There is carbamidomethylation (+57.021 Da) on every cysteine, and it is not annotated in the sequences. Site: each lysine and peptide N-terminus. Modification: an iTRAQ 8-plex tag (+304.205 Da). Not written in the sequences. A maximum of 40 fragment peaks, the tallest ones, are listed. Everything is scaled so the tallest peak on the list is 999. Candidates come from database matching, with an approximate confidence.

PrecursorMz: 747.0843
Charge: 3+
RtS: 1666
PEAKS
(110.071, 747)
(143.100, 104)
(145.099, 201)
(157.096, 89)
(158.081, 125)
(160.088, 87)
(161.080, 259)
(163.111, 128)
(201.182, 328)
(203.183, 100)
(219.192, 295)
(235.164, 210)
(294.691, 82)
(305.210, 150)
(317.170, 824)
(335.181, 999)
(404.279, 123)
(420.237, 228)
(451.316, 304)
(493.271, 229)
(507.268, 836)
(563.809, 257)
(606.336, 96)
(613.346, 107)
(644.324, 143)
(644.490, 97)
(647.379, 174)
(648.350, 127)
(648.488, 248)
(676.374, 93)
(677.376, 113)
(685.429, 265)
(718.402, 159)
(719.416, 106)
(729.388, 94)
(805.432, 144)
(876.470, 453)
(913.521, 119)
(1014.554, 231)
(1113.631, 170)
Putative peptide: DSVAAGAHLVTGGNPHK (prob. 99%)
Calculated monoisotopic mass: 2238.2330 Da | Matched intensity: 45% | Bonds covered: 12 of 16 | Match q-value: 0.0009 | Source protein: Succinate-semialdehyde dehydrogenase (C7M84_004130, A0A423TLB5) | Position in protein: 375-391 | Organism: Penaeus vannamei | Residues whose order the peaks leave open: A5-G6, H8-L9, G12-N14
Fragment ions: 451.316 is y1, 294.691 is y2++, 685.429 is y3, 913.521 is y6, 1014.554 is y7, 1113.631 is y8, 420.237 is b1, 507.268 is b2, 606.336 is b3, 677.376 is b4, 805.432 is b6, 876.470 is b7, 563.809 is b9++, 613.346 is b10++, 110.071 is imm(H), 305.210 is intact tag

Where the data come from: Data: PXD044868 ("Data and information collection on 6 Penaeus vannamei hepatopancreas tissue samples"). This sample is of Penaeus vannamei origin. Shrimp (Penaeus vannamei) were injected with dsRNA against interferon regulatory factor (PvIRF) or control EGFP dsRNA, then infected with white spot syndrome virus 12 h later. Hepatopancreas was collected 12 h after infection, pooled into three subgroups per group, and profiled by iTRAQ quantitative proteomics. Conditions of this sample: material: hepatopancreas; treatment: white spot syndrome virus infection; time: 12 h post infection. enzyme=trypsin. Instrument | Q Exactive HF.